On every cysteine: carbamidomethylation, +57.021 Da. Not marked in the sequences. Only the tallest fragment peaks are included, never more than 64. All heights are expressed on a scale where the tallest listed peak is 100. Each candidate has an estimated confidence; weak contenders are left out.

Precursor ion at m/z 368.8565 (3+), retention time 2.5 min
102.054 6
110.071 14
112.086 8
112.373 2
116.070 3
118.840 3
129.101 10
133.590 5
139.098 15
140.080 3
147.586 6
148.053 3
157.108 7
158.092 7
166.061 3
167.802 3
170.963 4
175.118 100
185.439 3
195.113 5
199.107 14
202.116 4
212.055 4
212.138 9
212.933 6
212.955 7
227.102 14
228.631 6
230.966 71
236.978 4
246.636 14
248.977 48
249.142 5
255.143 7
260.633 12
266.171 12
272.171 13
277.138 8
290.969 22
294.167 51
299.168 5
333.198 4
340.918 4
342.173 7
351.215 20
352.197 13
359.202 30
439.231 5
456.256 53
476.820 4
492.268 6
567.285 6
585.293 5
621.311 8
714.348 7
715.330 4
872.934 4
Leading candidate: RHPEEPPSR (prob. 95%)
Modified residues: none
Monoisotopic mass: 1103.5472 Da
Precursor mass error: +0.4 ppm
Matched intensity: 52%
Bond coverage: 5 of 8
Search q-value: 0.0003
Measured neutral mass: 1103.548 Da
Matched peaks: 102.05 immonium E | 110.07 immonium H | 112.09 immonium R-NH3 | 147.59 b(2) 2+ | 157.11 y(1)-H2O | 158.09 y(1)-NH3 | 175.12 y(1) | 195.11 int(PP) | 199.11 int(PE-CO) | 227.10 int(PE) | 228.63 y(4) 2+ | 260.63 b(4) 2+ | 266.17 a(2) | 277.14 b(2)-NH3 | 294.17 b(2) | 342.17 y(3)-NH3 | 359.20 y(3) | 439.23 y(4)-NH3 | 456.26 y(4) | 567.29 y(5)-H2O | 585.29 y(5)

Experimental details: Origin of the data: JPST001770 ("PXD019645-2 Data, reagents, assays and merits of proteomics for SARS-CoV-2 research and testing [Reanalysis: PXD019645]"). Cell line proteomes, deep-scale with peptide fractionation; LC-MS/MS on an Orbitrap Fusion Lumos; reanalysed with MaxQuant. The protease used was trypsin. Data acquired on Orbitrap Fusion Lumos.